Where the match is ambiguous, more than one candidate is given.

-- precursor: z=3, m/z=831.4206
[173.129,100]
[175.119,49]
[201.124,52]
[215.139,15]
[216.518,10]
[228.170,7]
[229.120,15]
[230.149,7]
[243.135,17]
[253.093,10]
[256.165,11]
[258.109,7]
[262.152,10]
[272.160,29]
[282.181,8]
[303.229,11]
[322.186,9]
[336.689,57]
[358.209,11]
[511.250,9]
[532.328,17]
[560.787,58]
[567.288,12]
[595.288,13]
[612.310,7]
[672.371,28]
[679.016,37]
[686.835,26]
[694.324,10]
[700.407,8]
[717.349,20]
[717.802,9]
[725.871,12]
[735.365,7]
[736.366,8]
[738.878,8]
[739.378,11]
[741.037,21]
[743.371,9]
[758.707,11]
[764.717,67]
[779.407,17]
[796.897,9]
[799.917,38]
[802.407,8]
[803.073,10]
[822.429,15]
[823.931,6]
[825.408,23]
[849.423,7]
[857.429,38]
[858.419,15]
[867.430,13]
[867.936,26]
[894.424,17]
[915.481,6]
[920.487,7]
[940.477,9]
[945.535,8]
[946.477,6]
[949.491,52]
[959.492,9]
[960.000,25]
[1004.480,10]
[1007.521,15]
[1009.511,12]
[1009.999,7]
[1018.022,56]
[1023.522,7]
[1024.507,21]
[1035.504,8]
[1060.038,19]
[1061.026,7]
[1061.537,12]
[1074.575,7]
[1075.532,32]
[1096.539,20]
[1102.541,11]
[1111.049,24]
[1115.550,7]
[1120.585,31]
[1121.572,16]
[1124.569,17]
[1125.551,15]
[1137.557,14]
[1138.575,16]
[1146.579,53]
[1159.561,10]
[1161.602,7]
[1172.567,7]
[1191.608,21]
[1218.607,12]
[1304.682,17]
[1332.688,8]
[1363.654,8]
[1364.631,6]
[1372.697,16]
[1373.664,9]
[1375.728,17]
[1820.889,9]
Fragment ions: 175.119: y1; 672.371: y5; 336.689: y5^2; 511.250: y8^2; 560.787: y9^2; 743.371: y12^2; 799.917: y13^2; 857.429: y14^2; 949.491: y15^2; 1018.022: y16^2; 1075.532: y17^2; 1111.049: y18^2; 741.037: y18^3; 1146.579: y19^2; 764.717: y19^3; 802.407: y20^3; 201.124: b2; 272.160: b3; 595.288: b6; 779.407: b7; 894.424: b8; 1007.521: b9; 1120.585: b10; 1372.697: b12; 1820.889: b16; 1159.561: b20^2; 1004.480: y8-NH3; 1102.541: y9-H2O; 940.477: y15-H2O^2; 1009.511: y16-NH3^2; 1137.557: y19-H2O^2; 173.129: a2; 567.288: a6; 825.408: parent-H2O^3; 229.120: internal DL; 253.093: internal DH; 256.165: internal IAA; 258.109: internal AAD; 322.186: internal HK(prop)
Putative peptide: SIAADHK(prop)DLIHDVSFDFHGRR [0.90]
Elemental formula: C110H166N34O33 | Precursor mass error: +1.7 ppm | Explained intensity: 59% | Neutral mass: 2491.240 Da | Order taken from the database: H11-D12, S14-D16, F17-R20

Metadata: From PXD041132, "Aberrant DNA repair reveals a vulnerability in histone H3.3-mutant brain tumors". The material is from Homo sapiens. Digest: trypsin. The measurements used Q Exactive HF as the mass spectrometer and HCD for fragmentation.